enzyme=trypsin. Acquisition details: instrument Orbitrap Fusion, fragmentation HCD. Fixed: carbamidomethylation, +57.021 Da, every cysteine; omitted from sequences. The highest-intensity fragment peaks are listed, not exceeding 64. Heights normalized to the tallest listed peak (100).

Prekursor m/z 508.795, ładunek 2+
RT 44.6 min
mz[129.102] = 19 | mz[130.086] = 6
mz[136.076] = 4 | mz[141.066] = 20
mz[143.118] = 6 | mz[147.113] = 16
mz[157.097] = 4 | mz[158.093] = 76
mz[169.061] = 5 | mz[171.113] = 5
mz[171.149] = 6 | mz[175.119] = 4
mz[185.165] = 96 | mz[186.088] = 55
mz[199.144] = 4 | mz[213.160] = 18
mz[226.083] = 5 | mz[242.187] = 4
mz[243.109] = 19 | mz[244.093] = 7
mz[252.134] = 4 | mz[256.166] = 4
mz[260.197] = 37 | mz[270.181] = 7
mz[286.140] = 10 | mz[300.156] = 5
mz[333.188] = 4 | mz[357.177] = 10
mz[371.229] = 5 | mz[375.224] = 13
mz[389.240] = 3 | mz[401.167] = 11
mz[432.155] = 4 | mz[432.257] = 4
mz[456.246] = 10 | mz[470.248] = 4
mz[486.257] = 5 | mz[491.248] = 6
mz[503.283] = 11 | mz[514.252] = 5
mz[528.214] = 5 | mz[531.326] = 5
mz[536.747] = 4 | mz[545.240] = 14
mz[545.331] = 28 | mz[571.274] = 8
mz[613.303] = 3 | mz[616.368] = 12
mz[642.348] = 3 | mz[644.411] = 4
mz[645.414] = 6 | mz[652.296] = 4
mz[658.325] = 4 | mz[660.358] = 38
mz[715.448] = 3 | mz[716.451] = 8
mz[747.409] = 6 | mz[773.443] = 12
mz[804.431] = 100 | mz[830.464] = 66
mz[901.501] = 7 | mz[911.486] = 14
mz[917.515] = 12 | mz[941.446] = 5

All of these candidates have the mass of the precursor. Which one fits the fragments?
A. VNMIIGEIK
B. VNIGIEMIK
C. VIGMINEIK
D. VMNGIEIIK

C - VIGMINEIK. How many b and y ions does each candidate match? 4 for A, 3 for B, 10 for C and 3 for D.

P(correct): 99%
What each peak is:
ion	m/z
y7	804.431
a2	185.165
y2	260.197
y1-H2O	129.102
b2	213.160
y1	147.113
y8	917.515
y5	616.368
y4	503.283
int INE	357.177
b3	270.181
y1-NH3	130.086
y6	747.409
y3-H2O	371.229
y4-NH3	486.257
a3	242.187
y3	389.240
Likely also present: NAGLDGLDLK, charge 2, m/z 508.28; its peaks: b2 186.088, b3 243.109, y3 375.224, y5 545.331, y6 660.358, y7 773.443, y8 830.464, y9 901.501